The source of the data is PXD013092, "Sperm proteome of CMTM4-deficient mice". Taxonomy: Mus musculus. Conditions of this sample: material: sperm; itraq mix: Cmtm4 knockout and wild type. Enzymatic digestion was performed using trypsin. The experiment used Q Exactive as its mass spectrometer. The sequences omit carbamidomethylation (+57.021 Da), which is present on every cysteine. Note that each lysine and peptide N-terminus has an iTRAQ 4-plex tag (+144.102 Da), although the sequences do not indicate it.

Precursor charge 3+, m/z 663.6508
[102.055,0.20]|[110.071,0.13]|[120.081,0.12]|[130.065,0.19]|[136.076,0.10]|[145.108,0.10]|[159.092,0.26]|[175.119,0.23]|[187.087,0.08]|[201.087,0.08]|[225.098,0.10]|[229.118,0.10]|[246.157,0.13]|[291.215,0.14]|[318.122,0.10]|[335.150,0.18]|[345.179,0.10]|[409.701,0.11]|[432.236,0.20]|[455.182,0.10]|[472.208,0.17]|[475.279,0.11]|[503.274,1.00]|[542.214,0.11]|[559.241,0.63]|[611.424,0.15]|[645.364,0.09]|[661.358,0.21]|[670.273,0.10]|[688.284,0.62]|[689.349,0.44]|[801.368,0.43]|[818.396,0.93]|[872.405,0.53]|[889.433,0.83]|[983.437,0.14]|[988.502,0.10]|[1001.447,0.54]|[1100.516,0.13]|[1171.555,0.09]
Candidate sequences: {"TWAWEAVEALESHCR": "99%"}
Calculated mass: 1987.9332 Da; Backbone bonds with an ion: 14 of 14; Observed mass: 1987.931 Da; Residues whose order the peaks leave open: none
Interpreted peaks:
imm E: 102.055
imm H: 110.071
cleaved tag: 145.108
imm W: 159.092
y1: 175.119
int(EA): 201.087
int(SH): 225.098
int(VE): 229.118
b1: 246.157
y2-NH3: 318.122
y2: 335.150
b2: 432.236
y3-NH3: 455.182
y3: 472.208
a3: 475.279
b3: 503.274
y4-NH3: 542.214
y4: 559.241
a4: 661.358
y5-H2O: 670.273
y5: 688.284
b4: 689.349
y6: 801.368
b5: 818.396
y7: 872.405
b6: 889.433
y8-H2O: 983.437
b7: 988.502
y8: 1001.447
y9: 1100.516
y10: 1171.555